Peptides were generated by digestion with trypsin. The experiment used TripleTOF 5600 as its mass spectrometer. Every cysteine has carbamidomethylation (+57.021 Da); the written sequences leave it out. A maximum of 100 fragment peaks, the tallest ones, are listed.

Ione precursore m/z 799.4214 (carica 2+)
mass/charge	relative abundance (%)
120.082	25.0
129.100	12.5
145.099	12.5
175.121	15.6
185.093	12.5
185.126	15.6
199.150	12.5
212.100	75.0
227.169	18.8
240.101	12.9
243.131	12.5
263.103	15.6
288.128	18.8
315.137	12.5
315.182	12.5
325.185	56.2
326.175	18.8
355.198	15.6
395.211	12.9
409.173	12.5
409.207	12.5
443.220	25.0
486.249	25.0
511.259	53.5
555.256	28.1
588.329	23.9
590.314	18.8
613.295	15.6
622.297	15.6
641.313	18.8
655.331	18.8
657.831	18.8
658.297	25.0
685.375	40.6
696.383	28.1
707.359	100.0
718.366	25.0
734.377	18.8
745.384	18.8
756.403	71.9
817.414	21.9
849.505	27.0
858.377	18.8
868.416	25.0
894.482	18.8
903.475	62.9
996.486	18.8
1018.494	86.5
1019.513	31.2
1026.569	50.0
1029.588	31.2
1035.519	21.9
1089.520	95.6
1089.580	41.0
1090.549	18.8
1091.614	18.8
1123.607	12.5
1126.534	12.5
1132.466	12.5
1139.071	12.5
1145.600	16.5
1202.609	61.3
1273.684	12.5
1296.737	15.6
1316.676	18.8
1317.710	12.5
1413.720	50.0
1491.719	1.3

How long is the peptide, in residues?
Peptide length = 14 residues.

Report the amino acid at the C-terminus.
Arginine, i.e. R.

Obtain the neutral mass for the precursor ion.
Computed: 1596.828 Da. Method: (m/z − 1.00728) × 2.

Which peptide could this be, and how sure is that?
IAPNLADFAFSLYR, almost certain

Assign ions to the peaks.
707.359  y12²⁺
1089.520  y9
1018.494  y8
756.403  y6
903.475  y7
1202.609  y10
325.185  internal-PNL
1413.720  y12
685.375  y5
120.082  F immonium
734.377  y13-NH3²⁺
1316.676  y11
175.121  y1
185.126  b2

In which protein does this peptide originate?
Alpha-1-antitrypsin (SERPINA1, P50447), residues 53 to 66 (shared; other genes: 1).

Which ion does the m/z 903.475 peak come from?
For m/z 903.475, the assignment is y7: the last 7 residues (FAFSLYR), charge 1+.